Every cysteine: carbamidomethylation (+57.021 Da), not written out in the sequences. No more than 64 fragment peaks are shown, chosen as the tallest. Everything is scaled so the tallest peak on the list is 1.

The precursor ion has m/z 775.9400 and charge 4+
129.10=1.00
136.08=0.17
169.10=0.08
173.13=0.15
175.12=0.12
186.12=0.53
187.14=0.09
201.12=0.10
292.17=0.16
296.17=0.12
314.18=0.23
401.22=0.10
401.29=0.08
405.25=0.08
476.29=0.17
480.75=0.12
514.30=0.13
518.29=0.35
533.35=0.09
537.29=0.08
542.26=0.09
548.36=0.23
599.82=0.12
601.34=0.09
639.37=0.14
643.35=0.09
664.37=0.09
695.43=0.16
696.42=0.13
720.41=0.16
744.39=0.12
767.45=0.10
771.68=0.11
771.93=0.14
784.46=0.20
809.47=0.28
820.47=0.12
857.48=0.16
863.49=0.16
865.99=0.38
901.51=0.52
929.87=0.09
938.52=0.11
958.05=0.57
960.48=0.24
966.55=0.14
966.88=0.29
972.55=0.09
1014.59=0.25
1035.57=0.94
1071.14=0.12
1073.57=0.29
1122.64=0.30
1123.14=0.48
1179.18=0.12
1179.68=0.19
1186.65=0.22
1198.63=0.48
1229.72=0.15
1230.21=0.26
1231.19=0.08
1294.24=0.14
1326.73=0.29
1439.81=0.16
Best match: KQSLETICLLLAYKIKYPENFFLLR (confident)
Chemical formula: C147H234N34O37S
Precursor neutral mass: 3099.731 Da
Order taken from the database: K1-C8
Fragment matches: 175.12 -> y1; 401.29 -> y3; 548.36 -> y4; 695.43 -> y5; 809.47 -> y6; 938.52 -> y7; 1035.57 -> y8; 518.29 -> y8++; 1198.63 -> y9; 599.82 -> y9++; 1326.73 -> y10; 1439.81 -> y11; 720.41 -> y11++; 784.46 -> y12++; 865.99 -> y13++; 901.51 -> y14++; 601.34 -> y14+++; 958.05 -> y15++; 1014.59 -> y16++; 1071.14 -> y17++; 960.48 -> b8; 480.75 -> b8++; 1073.57 -> b9; 537.29 -> b9++; 1186.65 -> b10; 857.48 -> y13-NH3++; 771.68 -> prec-NH3++++; 173.13 -> internal-SL-CO; 201.12 -> internal-SL; 292.17 -> internal-YK; 405.25 -> internal-YKI; 476.29 -> internal-LAYK; 533.35 -> internal-YKIK; 136.08 -> imm Y; 771.93 -> prec-NH3++++ isotope

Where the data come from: In terms of species, the sample is from Homo sapiens. The fragmentation method was HCD.